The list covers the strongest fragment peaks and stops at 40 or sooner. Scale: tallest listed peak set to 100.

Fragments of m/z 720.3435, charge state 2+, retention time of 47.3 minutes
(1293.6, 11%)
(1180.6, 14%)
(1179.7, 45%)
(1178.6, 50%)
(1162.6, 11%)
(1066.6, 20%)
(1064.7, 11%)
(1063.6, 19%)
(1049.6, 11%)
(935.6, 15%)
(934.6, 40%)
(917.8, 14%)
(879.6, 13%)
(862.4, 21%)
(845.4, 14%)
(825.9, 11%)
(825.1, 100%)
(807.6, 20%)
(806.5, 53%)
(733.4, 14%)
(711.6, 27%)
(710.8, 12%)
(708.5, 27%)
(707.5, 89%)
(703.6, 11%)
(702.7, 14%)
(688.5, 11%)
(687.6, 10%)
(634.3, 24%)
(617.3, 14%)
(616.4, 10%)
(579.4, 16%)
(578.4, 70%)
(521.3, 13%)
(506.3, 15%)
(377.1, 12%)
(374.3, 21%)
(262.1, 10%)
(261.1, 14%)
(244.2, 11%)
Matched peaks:
- y2 +NK, 261.1
- y3 +I, 374.3
- y4 +F, 521.3
- y5 +G, 578.4
- y6 +E, 707.5
- y7 +V, 806.5
- y8 +Q, 934.6
- y9 +E, 1063.6
- y10 +D, 1178.6
- b3 +FND, 377.1
- b4 +E, 506.3
- b5 +Q, 634.3
- b6 +V, 733.4
- b7 +E, 862.4
- b9 +GF, 1066.6
- b11 +IN, 1293.6
- b5-18, 616.4
- b5-17, 617.3
- b7-17, 845.4
- b10-17, 1162.6
- b2-18 or y2-17, 244.2
- p-18^2, 711.6
- y5 isotope, 579.4
- y6 isotope, 708.5
- y7 isotope, 807.6
- y8 isotope, 935.6
- y9 isotope, 1064.7
Rank 1: FNDEQVEGFINK
Match confidence: 0.99
Next best: none
Monoisotopic mass: 1438.6729 Da
Precursor error: -0.3 ppm
Matched intensity: 71%
Cleavages seen: 10 of 11
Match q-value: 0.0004
Observed mass: 1438.672 Da

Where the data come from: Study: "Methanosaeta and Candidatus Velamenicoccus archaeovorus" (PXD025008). Sample details: run type: fraction series; organism: Methanosaeta and Candidatus Velamenicoccus archaeovorus (enrichment culture); material: cells; medium: methanogenic medium with limonene as carbon source; fraction: gel slice 10. The proteins had been digested by trypsin. The instrument in this experiment was LTQ Orbitrap Velos; ions were fragmented by CID. The fragment scans are low resolution (about ±0.5 m/z).